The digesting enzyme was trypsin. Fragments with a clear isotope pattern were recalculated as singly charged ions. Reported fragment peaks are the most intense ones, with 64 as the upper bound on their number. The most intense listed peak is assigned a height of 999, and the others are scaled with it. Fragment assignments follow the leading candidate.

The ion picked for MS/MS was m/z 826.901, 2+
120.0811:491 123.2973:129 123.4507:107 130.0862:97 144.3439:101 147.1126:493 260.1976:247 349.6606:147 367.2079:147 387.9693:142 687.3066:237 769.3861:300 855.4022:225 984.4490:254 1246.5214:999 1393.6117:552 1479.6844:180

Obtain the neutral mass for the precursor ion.
Evaluating 2 × (m/z − 1.00728) gives 1651.787 Da.

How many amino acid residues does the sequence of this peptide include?
14 residues in total.

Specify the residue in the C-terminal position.
Lysine (K).

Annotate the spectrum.
1246.5214 b11, 1393.6117 b12, 147.1126 y1, 120.0811 immonium F, 769.3861 y13^2, 984.4490 b9, 260.1976 y2, 687.3066 b6, 855.4022 b8, 130.0862 y1-NH3

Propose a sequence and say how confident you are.
DVRDSNPAEFDFLK - 0.99

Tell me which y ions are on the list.
y1, y2 and y13.

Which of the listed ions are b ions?
b6, b8, b9, b11 and b12.

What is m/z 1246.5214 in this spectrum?
m/z 1246.5214 corresponds to b11, i.e. the first 11 residues (DVRDSNPAEFD), charge 1+.